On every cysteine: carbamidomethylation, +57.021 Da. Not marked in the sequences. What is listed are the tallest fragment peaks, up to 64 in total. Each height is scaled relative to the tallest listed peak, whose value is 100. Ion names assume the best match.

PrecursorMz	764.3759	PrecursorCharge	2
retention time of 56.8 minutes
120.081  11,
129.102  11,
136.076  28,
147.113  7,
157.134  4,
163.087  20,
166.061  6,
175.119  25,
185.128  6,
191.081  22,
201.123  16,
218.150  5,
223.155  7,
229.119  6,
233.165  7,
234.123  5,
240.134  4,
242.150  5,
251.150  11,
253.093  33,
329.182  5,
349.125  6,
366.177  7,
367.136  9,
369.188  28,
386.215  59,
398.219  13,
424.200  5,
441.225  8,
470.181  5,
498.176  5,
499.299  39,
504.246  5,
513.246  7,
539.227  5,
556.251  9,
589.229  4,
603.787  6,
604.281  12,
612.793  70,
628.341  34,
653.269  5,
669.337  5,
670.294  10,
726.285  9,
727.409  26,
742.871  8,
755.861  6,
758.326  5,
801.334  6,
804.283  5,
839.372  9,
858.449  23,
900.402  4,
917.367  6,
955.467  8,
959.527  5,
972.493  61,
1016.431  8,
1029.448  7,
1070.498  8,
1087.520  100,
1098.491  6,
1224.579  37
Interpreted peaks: y1 = 175.119, y3 = 386.215, y4 = 499.299, y5 = 628.341, y6 = 727.409, y7 = 858.449, y8 = 972.493, y9 = 1087.520, y10 = 1224.579, y10^2 = 612.793, y11^2 = 669.337, b1 = 191.081, b3 = 441.225, b4 = 556.251, b5 = 670.294, b6 = 801.334, b7 = 900.402, b8 = 1029.448, y3-NH3 = 369.188, y8-NH3 = 955.467, y9-NH3 = 1070.498, y10-H2O^2 = 603.787, y10-NH3^2 = 604.281, b5-NH3 = 653.269, a1 = 163.087, precursor-NH3^2 = 755.861, VE-CO internal = 201.123, LH-CO internal = 223.155, VE internal = 229.119, LH internal = 251.150, HD internal = 253.093, LHD internal = 366.177, HDN internal = 367.136, HDNM internal = 498.176, immonium F = 120.081
Match: (carb)-FLHDNMVEIPNR, probability 99%
Calculated monoisotopic mass: 1526.7300 Da; Cleavages seen: 10 of 11; Source protein: DNA ligase 3 (LIG3, P49916); Location: 616-627; Protein's organism: Homo sapiens; Neutral mass: 1526.737 Da

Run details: Sample organism: Homo sapiens. Experimental condition: clinical group: histologically normal; time: adult; material: monocytes; extract: basic reversed-phase peptide fractionation; method: basic reversed-phase fractionation, LTQ Orbitrap Elite; fraction: 14. Digestion of the proteins employed trypsin. The experiment used HCD for fragmentation.